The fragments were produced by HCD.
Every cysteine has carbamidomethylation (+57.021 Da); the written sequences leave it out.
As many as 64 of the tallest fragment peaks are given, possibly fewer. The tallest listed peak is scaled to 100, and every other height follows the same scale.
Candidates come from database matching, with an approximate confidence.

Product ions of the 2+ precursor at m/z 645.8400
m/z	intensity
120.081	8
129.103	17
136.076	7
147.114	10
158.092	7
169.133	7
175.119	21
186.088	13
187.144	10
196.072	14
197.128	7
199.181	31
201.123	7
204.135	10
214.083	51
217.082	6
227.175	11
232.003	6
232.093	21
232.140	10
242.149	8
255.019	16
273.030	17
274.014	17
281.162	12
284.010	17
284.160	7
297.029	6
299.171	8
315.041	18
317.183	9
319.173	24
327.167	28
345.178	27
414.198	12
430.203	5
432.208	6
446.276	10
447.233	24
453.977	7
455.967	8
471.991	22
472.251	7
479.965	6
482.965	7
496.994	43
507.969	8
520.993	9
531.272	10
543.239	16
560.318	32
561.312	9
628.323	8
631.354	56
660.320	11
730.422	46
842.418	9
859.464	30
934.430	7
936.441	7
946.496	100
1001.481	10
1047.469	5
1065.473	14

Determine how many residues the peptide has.
The peptide is 12 residues long.

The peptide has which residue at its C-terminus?
R (arginine).

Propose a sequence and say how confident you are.
[Carbamyl]-STISEVALQSGR
Match confidence: firm, 99%
Runners-up: n/a

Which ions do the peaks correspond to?
y1-NH3 at 158.092, y1 at 175.119, internal IS at 201.123, b2-H2O at 214.083, internal SE at 217.082, b2 at 232.093, y2 at 232.140, internal LQ at 242.149, a3 at 317.183, y3 at 319.173, b3-H2O at 327.167, b3 at 345.178, b4-H2O at 414.198, y4-NH3 at 430.203, b4 at 432.208, y4 at 447.233, b5-H2O at 543.239, y5 at 560.318, y6 at 631.354, b6 at 660.320, y7 at 730.422, y8 at 859.464, y9 at 946.496

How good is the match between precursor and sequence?
Calculated m/z: 645.8360; error: +6.1 ppm.